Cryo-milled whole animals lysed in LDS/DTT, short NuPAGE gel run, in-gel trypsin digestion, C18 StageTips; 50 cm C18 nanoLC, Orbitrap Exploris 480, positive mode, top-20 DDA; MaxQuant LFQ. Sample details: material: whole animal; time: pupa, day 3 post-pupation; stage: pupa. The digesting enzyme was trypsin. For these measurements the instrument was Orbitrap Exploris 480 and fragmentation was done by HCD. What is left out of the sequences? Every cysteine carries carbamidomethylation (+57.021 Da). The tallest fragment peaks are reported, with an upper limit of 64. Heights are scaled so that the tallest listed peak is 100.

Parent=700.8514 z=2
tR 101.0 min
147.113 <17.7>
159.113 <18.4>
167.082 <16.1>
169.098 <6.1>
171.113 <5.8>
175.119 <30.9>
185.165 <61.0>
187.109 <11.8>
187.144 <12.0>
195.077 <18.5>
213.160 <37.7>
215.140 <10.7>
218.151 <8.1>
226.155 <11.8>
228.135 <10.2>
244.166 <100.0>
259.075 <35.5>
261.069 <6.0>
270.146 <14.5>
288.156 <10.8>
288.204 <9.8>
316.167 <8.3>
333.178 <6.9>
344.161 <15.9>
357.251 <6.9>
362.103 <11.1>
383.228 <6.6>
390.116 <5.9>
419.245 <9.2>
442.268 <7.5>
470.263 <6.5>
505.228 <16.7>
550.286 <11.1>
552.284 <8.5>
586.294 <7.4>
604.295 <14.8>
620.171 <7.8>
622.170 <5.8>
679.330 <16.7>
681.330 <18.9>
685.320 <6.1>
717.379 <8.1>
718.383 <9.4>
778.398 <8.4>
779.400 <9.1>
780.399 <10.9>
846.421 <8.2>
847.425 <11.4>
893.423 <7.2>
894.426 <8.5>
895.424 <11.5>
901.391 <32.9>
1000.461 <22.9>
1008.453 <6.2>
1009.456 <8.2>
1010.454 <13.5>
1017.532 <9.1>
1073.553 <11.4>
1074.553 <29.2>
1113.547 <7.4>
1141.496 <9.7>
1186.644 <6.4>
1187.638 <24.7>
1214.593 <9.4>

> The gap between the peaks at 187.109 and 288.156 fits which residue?
Spacing 101.047 -> threonine (T), residue mass 101.048.

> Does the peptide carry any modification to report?
The answer is no.

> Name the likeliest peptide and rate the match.
- SVTLVSEMMFTR (0.99)

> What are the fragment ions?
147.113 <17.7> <none>
159.113 <18.4> <a2>
167.082 <16.1> <none>
169.098 <6.1> <b2-H2O>
171.113 <5.8> <none>
175.119 <30.9> <y1>
185.165 <61.0> <none>
187.109 <11.8> <b2>
187.144 <12.0> <none>
195.077 <18.5> <none>
213.160 <37.7> <none>
215.140 <10.7> <none>
218.151 <8.1> <none>
226.155 <11.8> <none>
228.135 <10.2> <none>
244.166 <100.0> <none>
259.075 <35.5> <none>
261.069 <6.0> <none>
270.146 <14.5> <b3-H2O>
288.156 <10.8> <b3>
288.204 <9.8> <none>
316.167 <8.3> <none>
333.178 <6.9> <none>
344.161 <15.9> <none>
357.251 <6.9> <none>
362.103 <11.1> <none>
383.228 <6.6> <b4-H2O>
390.116 <5.9> <none>
419.245 <9.2> <none>
442.268 <7.5> <none>
470.263 <6.5> <none>
505.228 <16.7> <none>
550.286 <11.1> <none>
552.284 <8.5> <none>
586.294 <7.4> <none>
604.295 <14.8> <none>
620.171 <7.8> <none>
622.170 <5.8> <none>
679.330 <16.7> <none>
681.330 <18.9> <none>
685.320 <6.1> <y5>
717.379 <8.1> <none>
718.383 <9.4> <none>
778.398 <8.4> <none>
779.400 <9.1> <none>
780.399 <10.9> <none>
846.421 <8.2> <none>
847.425 <11.4> <b8>
893.423 <7.2> <none>
894.426 <8.5> <none>
895.424 <11.5> <none>
901.391 <32.9> <y7>
1000.461 <22.9> <y8>
1008.453 <6.2> <none>
1009.456 <8.2> <none>
1010.454 <13.5> <none>
1017.532 <9.1> <none>
1073.553 <11.4> <none>
1074.553 <29.2> <none>
1113.547 <7.4> <y9>
1141.496 <9.7> <none>
1186.644 <6.4> <none>
1187.638 <24.7> <none>
1214.593 <9.4> <y10>
Likely interfering peptide: LVLGGLEIVGDDAK/2 at m/z 699.89, with 147.113 y1, 213.160 b2, 218.151 y2, 333.178 y3, 505.228 y5, 604.295 y6, 717.379 y7, 846.421 y8, 1073.553 y11